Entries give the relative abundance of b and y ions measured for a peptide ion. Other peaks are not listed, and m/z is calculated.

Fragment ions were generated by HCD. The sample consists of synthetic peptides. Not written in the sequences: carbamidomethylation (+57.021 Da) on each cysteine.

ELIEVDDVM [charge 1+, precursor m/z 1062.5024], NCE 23
356.2180 : 10 [b3] | 485.2606 : 28 [b4] | 578.2490 : 11 [y5] | 584.3290 : 36 [b5] | 699.3560 : 20 [b6] | 707.2916 : 16 [y6] |
814.3829 : 75 [b7] | 820.3757 : 6 [y7] | 913.4513 : 100 [b8]

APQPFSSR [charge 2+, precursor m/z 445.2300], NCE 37
169.0972 : 11 [b2] | 175.1190 : 44 [y1] | 248.6293 : 1 [y4 2+] | 262.1510 : 4 [y2] | 297.1557 : 8 [b3] | 349.1830 : 9 [y3] |
496.2514 : 14 [y4] | 593.3042 : 100 [y5] | 721.3628 : 15 [y6] | 818.4155 : 2 [y7]

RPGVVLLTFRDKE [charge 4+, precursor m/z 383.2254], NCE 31
127.5842 : 3 [b2 2+] | 148.0604 : 12 [y1] | 156.0949 : 5 [b3 2+] | 205.6292 : 11 [b4 2+] | 254.1611 : 5 [b2] | 255.1634 : 4 [b5 2+] |
276.1554 : 5 [y2] | 311.1826 : 23 [b3] | 347.6796 : 3 [y5 2+] | 398.2034 : 30 [y6 2+] | 410.2510 : 100 [b4] | 454.7455 : 44 [y7 2+] |
509.3195 : 55 [b5] | 511.2875 : 18 [y8 2+] | 547.2834 : 11 [y4] | 622.4035 : 9 [b6] | 694.3519 : 27 [y5] | 795.3995 : 74 [y6] |
908.4836 : 16 [y7]

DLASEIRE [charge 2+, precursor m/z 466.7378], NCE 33
148.0604 : 2 [y1] | 229.1183 : 54 [b2] | 300.1554 : 7 [b3] | 304.1616 : 5 [y2] | 417.2456 : 31 [y3] | 546.2882 : 13 [y4] |
633.3203 : 55 [y5] | 704.3574 : 100 [y6]

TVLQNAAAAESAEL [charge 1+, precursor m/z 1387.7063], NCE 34
201.1234 : 100 [b2] | 261.1445 : 9 [y2] | 314.2074 : 47 [b3] | 332.1816 : 5 [y3] | 442.2660 : 35 [b4] | 556.3090 : 29 [b5] |
627.3461 : 93 [b6] | 698.3832 : 42 [b7] | 769.4203 : 40 [b8] | 840.4574 : 17 [b9]

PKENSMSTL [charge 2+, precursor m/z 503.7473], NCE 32
132.1019 : 87 [y1] | 226.1550 : 31 [b2] | 233.1496 : 100 [y2] | 320.1816 : 7 [y3] | 355.1976 : 11 [b3] | 469.2405 : 11 [b4] |
538.2542 : 10 [y5] | 556.2725 : 21 [b5] | 687.3130 : 58 [b6] | 774.3451 : 45 [b7] | 875.3928 : 38 [b8] | 909.4346 : 8 [y8]